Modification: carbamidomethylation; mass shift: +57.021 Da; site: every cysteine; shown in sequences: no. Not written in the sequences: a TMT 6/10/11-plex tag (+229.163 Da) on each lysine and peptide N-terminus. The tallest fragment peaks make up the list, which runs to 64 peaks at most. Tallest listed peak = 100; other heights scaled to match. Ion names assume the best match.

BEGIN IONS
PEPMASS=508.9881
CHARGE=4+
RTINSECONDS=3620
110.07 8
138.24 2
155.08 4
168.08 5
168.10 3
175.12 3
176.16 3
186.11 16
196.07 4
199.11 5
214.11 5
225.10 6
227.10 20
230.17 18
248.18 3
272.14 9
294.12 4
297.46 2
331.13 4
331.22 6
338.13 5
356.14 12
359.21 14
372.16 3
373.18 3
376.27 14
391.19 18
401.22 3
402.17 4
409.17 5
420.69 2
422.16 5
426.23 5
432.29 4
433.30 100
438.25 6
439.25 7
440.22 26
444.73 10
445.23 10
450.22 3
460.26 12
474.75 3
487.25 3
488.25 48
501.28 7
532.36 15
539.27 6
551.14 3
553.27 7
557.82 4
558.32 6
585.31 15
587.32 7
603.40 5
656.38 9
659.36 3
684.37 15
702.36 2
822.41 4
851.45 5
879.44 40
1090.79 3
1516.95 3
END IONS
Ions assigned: 376.27 y1+ +K, 433.30 y2+ +G, 532.36 y3+ +V, 603.40 y4+ +A, 359.21 b1+ +E, 488.25 b2+ +E, 585.31 b3+ +P, 684.37 b4+ +V, 331.22 a1+, 460.26 a2+, 656.38 a4+, 338.13 int PEE-H2O, 356.14 int PEE, 230.17 tag ion
Peptide: EEPVS[Phospho]S[Phospho]GPEEAVGK, probability 0.99
Molecular formula: C75[13C]8H137N17[15N]2O35P2 | Precursor error: +1.2 ppm | Intensity explained: 47% | Backbone bonds with an ion: 8 of 13 | Source protein: Nucleolar protein 56 (NOP56, O00567) | Residues: 565-578 | Protein's organism: Homo sapiens | Measured neutral mass: 2031.923 Da

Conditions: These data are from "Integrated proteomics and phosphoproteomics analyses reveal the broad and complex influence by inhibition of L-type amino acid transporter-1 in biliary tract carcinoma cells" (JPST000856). Sample species: Homo sapiens. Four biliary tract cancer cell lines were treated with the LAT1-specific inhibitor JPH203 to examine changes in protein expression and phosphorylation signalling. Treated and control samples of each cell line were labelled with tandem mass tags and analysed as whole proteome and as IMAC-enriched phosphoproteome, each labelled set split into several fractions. Sample details: strain: KKU-100; material: biliary tract cancer cells; extract: IMAC phosphopeptide enrichment. The peptides come from proteins digested with trypsin. The peptides were measured on Q Exactive.